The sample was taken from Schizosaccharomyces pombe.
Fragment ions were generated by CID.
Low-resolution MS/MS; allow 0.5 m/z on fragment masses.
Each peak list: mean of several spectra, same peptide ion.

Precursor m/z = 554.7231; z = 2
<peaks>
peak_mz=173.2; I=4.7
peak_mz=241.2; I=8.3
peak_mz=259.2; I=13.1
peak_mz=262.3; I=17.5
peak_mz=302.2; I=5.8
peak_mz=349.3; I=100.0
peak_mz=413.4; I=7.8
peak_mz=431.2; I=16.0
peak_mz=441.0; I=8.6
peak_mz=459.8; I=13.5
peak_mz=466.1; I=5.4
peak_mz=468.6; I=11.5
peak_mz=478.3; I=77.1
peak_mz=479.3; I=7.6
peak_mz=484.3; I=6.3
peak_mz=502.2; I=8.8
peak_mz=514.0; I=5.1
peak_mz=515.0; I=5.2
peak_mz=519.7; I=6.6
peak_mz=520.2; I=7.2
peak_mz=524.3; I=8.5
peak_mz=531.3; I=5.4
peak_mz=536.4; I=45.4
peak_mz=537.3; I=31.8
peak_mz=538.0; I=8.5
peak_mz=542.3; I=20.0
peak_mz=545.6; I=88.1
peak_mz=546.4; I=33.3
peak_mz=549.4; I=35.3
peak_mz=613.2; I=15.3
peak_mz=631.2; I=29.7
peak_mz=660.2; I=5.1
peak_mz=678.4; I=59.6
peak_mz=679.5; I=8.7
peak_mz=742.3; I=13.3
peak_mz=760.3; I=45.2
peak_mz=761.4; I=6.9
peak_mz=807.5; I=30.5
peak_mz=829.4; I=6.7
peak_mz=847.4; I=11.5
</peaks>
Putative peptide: GDEEEAESSR (0.99)
Theoretical neutral mass: 1107.4316 Da
Share of listed intensity explained: 71%
Backbone bonds with an ion: 7 of 9
From protein: Probable eukaryotic translation initiation factor 5 (tif5, Q09689)
Residues: 225-234
Taxon: Schizosaccharomyces pombe
Peaks accounted for:
| m/z | ion |
|---|---|
| 349.3 | y3 |
| 545.6 | precursor-H2O^2 |
| 478.3 | y4 |
| 678.4 | y6 |
| 760.3 | b7 |
| 549.4 | y5 |
| 807.5 | y7 |
| 631.2 | b6 |
| 542.3 | b5-H2O |
| 262.3 | y2 |
| 431.2 | b4 |
| 459.8 | y8-H2O^2 |
| 742.3 | b7-H2O |
| 847.4 | b8 |
| 679.5 | y6+i |
| 479.3 | y4+i |
| 761.4 | b7+i |
| 829.4 | b8-H2O |
| 302.2 | b3 |
| 531.3 | y5-H2O |
| 173.2 | b2 |